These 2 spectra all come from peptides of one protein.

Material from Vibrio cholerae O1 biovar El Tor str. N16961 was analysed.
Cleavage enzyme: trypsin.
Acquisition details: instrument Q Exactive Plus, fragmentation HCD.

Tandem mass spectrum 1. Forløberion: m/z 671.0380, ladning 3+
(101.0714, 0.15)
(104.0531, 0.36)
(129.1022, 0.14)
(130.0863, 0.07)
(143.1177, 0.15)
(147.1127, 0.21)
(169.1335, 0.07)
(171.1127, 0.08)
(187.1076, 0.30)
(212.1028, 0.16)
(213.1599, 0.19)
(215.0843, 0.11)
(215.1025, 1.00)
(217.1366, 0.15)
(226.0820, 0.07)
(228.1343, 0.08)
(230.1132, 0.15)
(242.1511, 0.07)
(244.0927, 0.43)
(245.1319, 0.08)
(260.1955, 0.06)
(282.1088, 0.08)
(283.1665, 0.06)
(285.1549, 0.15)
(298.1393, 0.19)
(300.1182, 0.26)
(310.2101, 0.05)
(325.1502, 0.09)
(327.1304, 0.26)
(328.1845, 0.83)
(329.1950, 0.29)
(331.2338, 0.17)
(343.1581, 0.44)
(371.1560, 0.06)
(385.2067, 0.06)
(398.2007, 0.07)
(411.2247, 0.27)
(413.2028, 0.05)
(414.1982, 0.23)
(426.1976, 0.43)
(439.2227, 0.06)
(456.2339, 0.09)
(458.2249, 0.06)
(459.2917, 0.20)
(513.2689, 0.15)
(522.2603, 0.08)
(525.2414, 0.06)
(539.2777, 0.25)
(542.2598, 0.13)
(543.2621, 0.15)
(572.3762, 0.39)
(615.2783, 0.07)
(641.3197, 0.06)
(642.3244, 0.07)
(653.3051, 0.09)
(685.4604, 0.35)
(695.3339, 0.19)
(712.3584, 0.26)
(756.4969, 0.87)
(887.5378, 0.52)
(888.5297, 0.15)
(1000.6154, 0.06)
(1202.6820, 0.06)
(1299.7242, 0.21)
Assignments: 147.1127 is y1+; 260.1955 is y2+; 331.2338 is y3+; 459.2917 is y4+; 572.3762 is y5+; 685.4604 is y6+; 756.4969 is y7+; 887.5378 is y8+; 1000.6154 is y9+; 1202.6820 is y11+; 1299.7242 is y12+; 171.1127 is b2+; 285.1549 is b3+; 414.1982 is b4+; 513.2689 is b5+; 641.3197 is b7+; 712.3584 is b8+; 129.1022 is y1-H2O+; 130.0863 is y1-NH3+; 695.3339 is b8-NH3+; 143.1177 is a2+; 228.1343 is int VGA; 282.1088 is int PSD-H2O; 300.1182 is int PSD; 325.1502 is int VNE-H2O; 343.1581 is int VNE; 371.1560 is int APSD; 413.2028 is int PSDL; 615.2783 is int PSDLMA; 101.0714 is imm Q; 104.0531 is imm M
Possible peptides:
  AVNEVGAAPSDLMAILQALK: high, 99%

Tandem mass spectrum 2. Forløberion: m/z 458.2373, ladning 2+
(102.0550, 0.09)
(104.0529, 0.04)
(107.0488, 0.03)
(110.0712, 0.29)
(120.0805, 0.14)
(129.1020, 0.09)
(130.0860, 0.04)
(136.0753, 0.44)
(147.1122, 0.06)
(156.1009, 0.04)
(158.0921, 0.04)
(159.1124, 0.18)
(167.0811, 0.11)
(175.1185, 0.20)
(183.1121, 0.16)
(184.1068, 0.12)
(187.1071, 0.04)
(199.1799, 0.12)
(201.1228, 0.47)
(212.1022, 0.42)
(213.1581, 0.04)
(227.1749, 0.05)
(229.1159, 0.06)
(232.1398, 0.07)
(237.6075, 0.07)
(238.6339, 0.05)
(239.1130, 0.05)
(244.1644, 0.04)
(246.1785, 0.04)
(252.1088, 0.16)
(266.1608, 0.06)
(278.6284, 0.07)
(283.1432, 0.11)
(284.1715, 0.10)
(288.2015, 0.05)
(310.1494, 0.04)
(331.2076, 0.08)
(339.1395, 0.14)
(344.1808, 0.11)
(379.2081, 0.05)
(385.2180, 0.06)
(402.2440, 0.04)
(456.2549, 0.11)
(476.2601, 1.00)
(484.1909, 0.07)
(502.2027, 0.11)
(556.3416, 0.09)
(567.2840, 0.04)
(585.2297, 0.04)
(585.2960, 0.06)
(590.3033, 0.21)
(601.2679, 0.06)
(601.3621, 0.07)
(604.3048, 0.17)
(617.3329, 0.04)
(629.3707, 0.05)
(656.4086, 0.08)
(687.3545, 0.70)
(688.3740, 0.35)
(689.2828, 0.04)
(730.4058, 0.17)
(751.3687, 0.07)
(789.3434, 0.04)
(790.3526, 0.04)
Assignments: 175.1185 is y1+; 232.1398 is y2+; 379.2081 is y3+; 476.2601 is y4+; 238.6339 is y4++; 590.3033 is y5+; 687.3545 is y6+; 344.1808 is y6++; 229.1159 is b2+; 158.0921 is y1-NH3+; 102.0550 is a1+; 201.1228 is a2+; 120.0805 is imm F
Possible peptides:
  EVPNPFGR: high, 99%

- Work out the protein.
  Flagellar P-ring protein (flgI, Q9KQ14).

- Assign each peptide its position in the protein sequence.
  EVPNPFGR (171-178), AVNEVGAAPSDLMAILQALK (330-349).

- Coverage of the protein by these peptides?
  The covered part amounts to 28 of 361 residues (8%).